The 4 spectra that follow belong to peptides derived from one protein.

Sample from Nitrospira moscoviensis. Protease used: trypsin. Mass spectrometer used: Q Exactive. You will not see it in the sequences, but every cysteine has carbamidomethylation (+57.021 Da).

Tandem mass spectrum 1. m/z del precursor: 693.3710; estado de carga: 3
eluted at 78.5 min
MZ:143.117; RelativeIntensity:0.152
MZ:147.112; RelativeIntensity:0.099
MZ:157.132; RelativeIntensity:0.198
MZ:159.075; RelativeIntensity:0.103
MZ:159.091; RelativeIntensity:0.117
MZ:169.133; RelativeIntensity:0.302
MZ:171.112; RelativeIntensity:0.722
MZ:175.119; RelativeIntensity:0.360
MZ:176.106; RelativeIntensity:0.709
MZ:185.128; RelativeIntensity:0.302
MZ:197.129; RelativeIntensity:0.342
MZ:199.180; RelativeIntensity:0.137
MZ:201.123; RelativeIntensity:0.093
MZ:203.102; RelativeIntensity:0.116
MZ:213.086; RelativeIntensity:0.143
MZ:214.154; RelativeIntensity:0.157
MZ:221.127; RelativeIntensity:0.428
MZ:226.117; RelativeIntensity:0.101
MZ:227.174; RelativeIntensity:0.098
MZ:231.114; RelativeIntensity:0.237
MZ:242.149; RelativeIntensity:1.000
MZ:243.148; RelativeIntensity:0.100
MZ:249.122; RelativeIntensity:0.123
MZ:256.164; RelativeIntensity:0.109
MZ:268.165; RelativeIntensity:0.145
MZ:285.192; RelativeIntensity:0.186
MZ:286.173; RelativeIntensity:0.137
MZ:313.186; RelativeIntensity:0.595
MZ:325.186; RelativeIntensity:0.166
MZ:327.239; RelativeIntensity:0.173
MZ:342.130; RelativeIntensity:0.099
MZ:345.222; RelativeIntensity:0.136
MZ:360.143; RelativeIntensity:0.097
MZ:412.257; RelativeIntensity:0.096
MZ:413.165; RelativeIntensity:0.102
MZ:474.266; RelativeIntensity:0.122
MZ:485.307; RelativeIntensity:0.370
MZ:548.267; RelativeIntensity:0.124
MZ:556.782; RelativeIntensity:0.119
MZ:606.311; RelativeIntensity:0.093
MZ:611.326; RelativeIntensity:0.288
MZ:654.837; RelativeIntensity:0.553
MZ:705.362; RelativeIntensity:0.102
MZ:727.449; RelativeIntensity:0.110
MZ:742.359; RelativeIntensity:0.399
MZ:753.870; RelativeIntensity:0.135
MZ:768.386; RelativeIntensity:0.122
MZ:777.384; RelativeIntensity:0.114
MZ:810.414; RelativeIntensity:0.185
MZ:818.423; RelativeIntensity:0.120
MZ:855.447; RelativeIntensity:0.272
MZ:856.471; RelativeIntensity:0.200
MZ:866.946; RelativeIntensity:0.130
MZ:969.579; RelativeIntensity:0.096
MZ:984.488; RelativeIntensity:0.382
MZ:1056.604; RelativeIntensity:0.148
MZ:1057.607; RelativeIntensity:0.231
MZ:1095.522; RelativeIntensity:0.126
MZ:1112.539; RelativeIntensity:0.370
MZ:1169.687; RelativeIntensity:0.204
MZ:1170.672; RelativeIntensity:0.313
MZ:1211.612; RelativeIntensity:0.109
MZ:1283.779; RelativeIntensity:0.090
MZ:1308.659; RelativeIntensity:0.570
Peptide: IGALAVSGTPVQEIMHEAVR, probability 98%
Fragment matches:
143.117,a2
157.132,internal AL-CO
159.075,internal GT
169.133,internal PV-CO
171.112,b2
175.119,y1
185.128,internal AL
197.129,internal PV
214.154,a3
242.149,b3
256.164,internal ALA
313.186,internal GALA
325.186,internal PVQ
345.222,y3
474.266,y4
548.267,y9-NH3^2
556.782,y9^2
606.311,y10^2
611.326,y5
654.837,y11^2
705.362,y12^2
742.359,y6
768.386,y14-H2O^2
777.384,y14^2
855.447,y7
984.488,y8
1095.522,y9-NH3
1112.539,y9
1211.612,y10
1308.659,y11

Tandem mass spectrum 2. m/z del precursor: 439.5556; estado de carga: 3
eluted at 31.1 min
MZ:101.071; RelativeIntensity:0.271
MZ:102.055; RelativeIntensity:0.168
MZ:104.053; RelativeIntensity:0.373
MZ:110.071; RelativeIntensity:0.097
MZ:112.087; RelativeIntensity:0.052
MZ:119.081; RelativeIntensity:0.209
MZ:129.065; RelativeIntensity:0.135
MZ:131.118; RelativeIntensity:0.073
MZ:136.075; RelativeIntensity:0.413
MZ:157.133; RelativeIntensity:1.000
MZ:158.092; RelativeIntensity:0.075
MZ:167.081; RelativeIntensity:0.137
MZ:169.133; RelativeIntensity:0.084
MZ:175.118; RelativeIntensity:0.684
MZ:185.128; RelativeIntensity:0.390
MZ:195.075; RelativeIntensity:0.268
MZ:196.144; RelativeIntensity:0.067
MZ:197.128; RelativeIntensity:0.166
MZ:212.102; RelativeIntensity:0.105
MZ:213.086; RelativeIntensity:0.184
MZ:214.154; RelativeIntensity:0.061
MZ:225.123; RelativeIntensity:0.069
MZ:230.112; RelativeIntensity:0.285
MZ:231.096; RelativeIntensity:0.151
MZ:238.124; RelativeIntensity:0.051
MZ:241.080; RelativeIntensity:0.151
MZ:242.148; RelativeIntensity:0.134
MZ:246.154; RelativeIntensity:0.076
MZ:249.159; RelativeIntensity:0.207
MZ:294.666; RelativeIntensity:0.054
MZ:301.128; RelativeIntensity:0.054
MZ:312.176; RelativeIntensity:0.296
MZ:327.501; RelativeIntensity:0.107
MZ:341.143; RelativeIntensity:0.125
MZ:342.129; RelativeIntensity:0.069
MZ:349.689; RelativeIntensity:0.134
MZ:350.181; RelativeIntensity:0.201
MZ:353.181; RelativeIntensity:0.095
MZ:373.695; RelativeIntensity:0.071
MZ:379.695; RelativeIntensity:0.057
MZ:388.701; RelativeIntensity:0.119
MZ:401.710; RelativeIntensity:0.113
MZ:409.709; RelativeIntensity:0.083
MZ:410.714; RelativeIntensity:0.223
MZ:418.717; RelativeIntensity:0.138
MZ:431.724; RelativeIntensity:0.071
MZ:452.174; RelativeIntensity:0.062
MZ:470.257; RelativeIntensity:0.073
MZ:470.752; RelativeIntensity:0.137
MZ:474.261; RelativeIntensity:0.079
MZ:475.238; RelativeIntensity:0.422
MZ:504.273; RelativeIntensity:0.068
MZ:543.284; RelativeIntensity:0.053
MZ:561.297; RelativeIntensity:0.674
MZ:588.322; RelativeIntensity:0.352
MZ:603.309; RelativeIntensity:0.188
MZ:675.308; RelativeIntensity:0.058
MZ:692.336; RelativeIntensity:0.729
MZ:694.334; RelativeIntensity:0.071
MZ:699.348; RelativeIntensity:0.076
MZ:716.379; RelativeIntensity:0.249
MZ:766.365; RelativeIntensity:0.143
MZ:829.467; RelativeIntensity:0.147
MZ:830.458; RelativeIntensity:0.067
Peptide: EETQIQLYHR, probability 99%
Fragment matches:
101.071,Imm-Q
102.055,a1
110.071,Imm-H
112.087,Imm-R-NH3
136.075,Imm-Y
158.092,y1-NH3
175.118,y1
231.096,a2
238.124,y3^2
241.080,b2-H2O
294.666,y4^2
312.176,y2
342.129,b3-H2O
350.181,y5-NH3^2
470.752,y7-NH3^2
475.238,y3
588.322,y4
699.348,y5-NH3
716.379,y5
829.467,y6

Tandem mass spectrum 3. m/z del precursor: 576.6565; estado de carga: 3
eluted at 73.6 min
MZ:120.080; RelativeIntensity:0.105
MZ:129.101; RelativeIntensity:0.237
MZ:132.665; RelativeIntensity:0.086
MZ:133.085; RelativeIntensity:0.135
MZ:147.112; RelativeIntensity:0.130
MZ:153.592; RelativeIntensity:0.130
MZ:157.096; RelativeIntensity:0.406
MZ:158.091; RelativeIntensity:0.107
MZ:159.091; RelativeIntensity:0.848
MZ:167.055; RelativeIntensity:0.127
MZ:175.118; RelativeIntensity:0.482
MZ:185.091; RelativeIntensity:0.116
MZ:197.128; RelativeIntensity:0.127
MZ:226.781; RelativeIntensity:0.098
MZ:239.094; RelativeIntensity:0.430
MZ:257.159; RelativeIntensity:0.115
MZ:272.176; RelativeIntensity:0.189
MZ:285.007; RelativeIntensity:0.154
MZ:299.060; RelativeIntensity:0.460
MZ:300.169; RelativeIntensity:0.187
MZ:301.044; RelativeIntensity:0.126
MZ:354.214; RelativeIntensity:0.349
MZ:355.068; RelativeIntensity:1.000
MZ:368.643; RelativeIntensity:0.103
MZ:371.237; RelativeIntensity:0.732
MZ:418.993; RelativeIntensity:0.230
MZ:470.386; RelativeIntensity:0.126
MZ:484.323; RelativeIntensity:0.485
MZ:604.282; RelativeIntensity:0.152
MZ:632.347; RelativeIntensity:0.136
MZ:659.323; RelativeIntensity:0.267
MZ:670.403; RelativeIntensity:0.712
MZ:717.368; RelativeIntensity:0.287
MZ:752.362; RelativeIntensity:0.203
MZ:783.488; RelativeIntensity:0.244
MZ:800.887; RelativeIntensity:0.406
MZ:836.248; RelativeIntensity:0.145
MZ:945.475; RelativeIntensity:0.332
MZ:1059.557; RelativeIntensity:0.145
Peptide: SPPGHGAIVEIWLPVR, probability 99%
Fragment matches:
157.096,a2
158.091,y1-NH3
159.091,Imm-W
175.118,y1
185.091,b2
197.128,internal PV
257.159,y2-NH3
272.176,internal IW-CO
300.169,internal IW
354.214,y3-NH3
371.237,y3
484.323,y4
604.282,b7
670.403,y5
717.368,b8
783.488,y6
945.475,b10

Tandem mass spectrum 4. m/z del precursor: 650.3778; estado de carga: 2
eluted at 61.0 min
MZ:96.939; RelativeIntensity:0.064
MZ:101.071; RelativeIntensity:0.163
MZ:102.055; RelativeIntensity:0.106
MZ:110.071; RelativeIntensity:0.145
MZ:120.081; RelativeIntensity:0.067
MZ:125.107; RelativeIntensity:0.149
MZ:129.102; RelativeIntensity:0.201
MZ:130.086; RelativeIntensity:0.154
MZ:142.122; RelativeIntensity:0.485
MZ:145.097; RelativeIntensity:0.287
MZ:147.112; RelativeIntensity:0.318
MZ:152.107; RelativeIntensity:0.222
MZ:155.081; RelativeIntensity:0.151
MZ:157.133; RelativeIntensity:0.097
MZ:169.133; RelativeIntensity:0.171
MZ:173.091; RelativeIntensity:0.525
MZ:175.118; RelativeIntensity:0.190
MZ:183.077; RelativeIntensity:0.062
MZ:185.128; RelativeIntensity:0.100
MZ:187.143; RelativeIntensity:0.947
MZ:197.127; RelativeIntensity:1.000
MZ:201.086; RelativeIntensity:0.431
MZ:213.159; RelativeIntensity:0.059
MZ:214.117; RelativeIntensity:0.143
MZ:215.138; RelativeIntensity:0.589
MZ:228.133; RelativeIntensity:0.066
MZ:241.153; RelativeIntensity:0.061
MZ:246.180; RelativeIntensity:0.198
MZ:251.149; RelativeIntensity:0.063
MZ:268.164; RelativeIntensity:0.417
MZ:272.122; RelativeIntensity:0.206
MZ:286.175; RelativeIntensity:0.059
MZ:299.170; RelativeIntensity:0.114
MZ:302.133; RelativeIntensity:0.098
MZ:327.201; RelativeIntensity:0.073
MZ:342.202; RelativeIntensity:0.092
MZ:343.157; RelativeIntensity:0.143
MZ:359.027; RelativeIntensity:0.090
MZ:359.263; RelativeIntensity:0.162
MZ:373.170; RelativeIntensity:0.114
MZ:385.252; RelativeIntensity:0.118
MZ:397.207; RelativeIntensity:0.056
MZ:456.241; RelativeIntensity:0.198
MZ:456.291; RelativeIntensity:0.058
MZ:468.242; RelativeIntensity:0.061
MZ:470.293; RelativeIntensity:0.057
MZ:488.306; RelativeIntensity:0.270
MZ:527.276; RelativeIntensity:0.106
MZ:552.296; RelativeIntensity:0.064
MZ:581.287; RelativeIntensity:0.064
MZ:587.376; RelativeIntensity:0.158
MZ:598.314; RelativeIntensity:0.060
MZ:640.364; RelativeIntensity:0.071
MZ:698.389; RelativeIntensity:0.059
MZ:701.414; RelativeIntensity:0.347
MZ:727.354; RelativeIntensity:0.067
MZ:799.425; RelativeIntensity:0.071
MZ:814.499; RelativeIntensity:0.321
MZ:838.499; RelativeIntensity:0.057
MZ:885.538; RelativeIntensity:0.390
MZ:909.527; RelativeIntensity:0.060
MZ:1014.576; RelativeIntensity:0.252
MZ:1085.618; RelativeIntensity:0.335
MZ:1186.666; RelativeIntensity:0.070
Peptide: LTAEALNVELVK, probability 99%
Fragment matches:
102.055,Imm-E
129.102,y1-H2O
130.086,y1-NH3
145.097,internal TA-CO
147.112,y1
155.081,internal TA-H2O
157.133,internal AL-CO
173.091,internal TA
183.077,internal AE-H2O
185.128,internal AL
187.143,a2
197.127,b2-H2O
201.086,internal AE
213.159,internal LV
214.117,internal NV
215.138,b2
228.133,internal LN
246.180,y2
268.164,b3-H2O
272.122,internal AEA
286.175,b3
299.170,internal ALN
302.133,internal TAE
327.201,internal LNV
342.202,internal VEL
343.157,internal NVE
359.263,y3
373.170,internal TAEA
397.207,b4-H2O
456.241,internal LNVE
468.242,b5-H2O
470.293,y4-H2O
488.306,y4
587.376,y5
701.414,y6
814.499,y7
885.538,y8
1014.576,y9
1085.618,y10
1186.666,y11

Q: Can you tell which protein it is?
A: histidine kinase (NITMOv2_3002, A0A0K2GFP7).

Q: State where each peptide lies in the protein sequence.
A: IGALAVSGTPVQEIMHEAVR (159-178), LTAEALNVELVK (179-190), EETQIQLYHR (312-321), SPPGHGAIVEIWLPVR (649-664).

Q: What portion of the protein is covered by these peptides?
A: The protein has 667 residues and they cover 58 of them (9%).